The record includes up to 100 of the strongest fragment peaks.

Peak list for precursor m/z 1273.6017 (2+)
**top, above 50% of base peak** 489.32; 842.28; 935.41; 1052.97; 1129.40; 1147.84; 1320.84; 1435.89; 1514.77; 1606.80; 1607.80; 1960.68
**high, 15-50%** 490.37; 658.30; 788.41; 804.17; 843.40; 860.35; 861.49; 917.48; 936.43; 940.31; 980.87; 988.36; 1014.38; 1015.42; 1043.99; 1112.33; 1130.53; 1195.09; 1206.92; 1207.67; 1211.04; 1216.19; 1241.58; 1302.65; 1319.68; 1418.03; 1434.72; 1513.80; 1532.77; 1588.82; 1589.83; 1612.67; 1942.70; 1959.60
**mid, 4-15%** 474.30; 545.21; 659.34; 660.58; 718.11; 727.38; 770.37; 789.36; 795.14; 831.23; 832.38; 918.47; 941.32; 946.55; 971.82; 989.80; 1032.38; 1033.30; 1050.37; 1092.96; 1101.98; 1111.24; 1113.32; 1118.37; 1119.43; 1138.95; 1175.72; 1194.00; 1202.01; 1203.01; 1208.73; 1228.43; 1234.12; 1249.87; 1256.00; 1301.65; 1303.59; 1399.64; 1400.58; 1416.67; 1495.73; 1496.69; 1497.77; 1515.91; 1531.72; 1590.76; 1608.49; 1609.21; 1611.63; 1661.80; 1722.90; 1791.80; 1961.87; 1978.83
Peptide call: [TMT6plex]-DEALS[Phospho]DGDDLRDFPSDLK[TMT6plex]
Confidence: very high
Other contenders: none
Formula: C100[13C]8H171N24[15N]2O42P | Theoretical neutral mass: 2545.1991 Da | Cleavages seen: 11 of 17 | Protein's organism: Homo sapiens | Stretches of unproven order: D1-E2, S5-D6, G7-D8, L10-R11, P14-S15, L17-K18
Ions assigned: 1052.97 y17-H3PO4++ | 842.28 b6-H3PO4+ | 489.32 y2+ | 935.41 y6+ | 1129.40 b9-H3PO4+ | 1606.80 y12+ | 1319.68 y9+ | 1130.53 b9-H3PO4+ isotope | 843.40 b6-H3PO4+ isotope | 980.87 b16-H3PO4++ | 1513.80 b12-H3PO4+ | 1014.38 b8-H3PO4+ | 1434.72 y10+ | 1015.42 b8-H3PO4+ isotope | 490.37 y2+ isotope | 1588.82 y12-H2O+ | 1302.65 y9-NH3+ | 1942.70 b15+ | 917.48 y6-H2O+ | 940.31 b6+ | 1112.33 b8+ | 788.41 y5+ | 1532.77 y11-NH3+ | 658.30 b4+ | 1301.65 y9-H2O+ | 545.21 b3+ | 1496.69 b11+ | 1611.63 b12+ | 474.30 b2+ | 941.32 b6+ isotope | 660.58 y9++ | 789.36 y5+ isotope | 727.38 b5-H3PO4+ | 1531.72 y11-H2O+ | 1303.59 y9-NH3+ isotope | 1113.32 b8+ isotope | 659.34 b4+ isotope | 971.82 b15++ | 770.37 y5-H2O+ | 1497.77 b11+ isotope | 718.11 y10++

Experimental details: The sample derives from Homo sapiens. Nuclear/cytosolic fractionation; LysC/trypsin digestion, TMT labelling and pooling, Fe-NTA phosphopeptide enrichment, high-pH reversed-phase fractionation (6 fractions); nanoLC on Accucore150 C18, Orbitrap Fusion Lumos, SPS-MS3 TMT. The proteins had been digested by trypsin. Note that the data were acquired on Orbitrap Fusion Lumos with CID fragmentation. MS2 resolution: low (0.5 m/z tolerance).